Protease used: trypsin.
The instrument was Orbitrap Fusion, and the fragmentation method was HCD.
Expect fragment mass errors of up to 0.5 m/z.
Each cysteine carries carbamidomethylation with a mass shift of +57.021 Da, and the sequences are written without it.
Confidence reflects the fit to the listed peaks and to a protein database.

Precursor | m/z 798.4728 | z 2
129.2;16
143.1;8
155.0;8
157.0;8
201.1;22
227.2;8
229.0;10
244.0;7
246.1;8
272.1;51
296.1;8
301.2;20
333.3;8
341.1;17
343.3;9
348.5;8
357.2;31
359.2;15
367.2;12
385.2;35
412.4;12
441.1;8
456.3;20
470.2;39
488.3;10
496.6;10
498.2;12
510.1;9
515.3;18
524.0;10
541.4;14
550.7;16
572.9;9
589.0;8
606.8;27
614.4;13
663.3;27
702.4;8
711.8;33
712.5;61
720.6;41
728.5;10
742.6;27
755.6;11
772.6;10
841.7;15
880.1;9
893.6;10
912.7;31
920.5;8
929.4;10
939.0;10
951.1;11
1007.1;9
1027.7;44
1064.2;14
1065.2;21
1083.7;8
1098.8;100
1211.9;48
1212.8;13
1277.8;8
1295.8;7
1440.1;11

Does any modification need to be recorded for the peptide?
No reportable modification.

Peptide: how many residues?
16 amino acid residues.

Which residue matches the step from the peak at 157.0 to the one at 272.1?
The peaks are 115.1 apart, matching aspartate (D) with residue mass 115.0.

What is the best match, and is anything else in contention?
GVDILADAVKVTLGPK, probability 99%

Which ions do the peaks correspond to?
| m/z | ion |
|---|---|
| 301.2 | y3 |
| 515.3 | y5 |
| 614.4 | y6 |
| 742.6 | y7 |
| 841.7 | y8 |
| 912.7 | y9 |
| 1027.7 | y10 |
| 1098.8 | y11 |
| 1211.9 | y12 |
| 606.8 | y12++ |
| 663.3 | y13++ |
| 720.6 | y14++ |
| 157.0 | b2 |
| 272.1 | b3 |
| 385.2 | b4 |
| 755.6 | b8 |
| 1295.8 | b13 |
| 227.2 | y2-NH3 |
| 412.4 | y8-H2O++ |
| 367.2 | b4-H2O |
| 1277.8 | b13-H2O |
| 129.2 | a2 or y1-H2O |
| 1212.8 | y12 13C |

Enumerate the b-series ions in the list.
b2, b3, b4, b8 and b13.

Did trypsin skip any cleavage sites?
1 skipped, after K10.